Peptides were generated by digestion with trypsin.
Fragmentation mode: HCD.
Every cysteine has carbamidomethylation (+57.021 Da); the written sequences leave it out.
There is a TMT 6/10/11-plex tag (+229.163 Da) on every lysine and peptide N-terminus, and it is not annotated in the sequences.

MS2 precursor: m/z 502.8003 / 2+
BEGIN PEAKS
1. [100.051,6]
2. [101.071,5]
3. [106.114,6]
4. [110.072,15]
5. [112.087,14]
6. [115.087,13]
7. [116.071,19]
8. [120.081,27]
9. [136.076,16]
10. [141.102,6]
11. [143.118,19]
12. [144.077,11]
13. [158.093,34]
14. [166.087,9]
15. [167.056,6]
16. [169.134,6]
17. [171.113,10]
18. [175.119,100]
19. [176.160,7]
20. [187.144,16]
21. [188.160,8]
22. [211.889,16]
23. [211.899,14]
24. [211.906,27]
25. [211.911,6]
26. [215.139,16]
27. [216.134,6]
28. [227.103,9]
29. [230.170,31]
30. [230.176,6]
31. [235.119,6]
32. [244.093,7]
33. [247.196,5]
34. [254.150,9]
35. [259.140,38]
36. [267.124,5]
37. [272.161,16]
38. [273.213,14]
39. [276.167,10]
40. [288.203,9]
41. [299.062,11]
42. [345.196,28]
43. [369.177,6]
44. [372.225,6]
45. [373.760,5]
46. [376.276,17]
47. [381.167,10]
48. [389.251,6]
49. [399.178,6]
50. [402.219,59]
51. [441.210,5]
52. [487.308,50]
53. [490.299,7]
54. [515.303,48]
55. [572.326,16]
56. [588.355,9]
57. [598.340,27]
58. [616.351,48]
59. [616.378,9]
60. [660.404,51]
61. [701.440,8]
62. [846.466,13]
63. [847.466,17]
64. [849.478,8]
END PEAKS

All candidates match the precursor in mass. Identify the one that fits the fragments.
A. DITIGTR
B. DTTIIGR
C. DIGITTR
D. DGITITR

The answer is DGITITR, option D. The b and y ions that match come to 4 for A, 3 for B, 6 for C and 9 for D.

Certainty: 99%
Peak identities:
175.119: y1
402.219: b2
660.404: y6
487.308: a3
515.303: b3
616.351: b4
259.140: y2-NH3
158.093: y1-NH3
230.170: whole tag
345.196: b1
598.340: b4-H2O
143.118: GI-CO internal
187.144: IT-CO internal
272.161: GIT internal
215.139: IT internal
112.087: R-NH3 immonium
276.167: y2
171.113: GI internal
588.355: a4
254.150: GIT-H2O internal
490.299: y4
372.225: y3-NH3
389.251: y3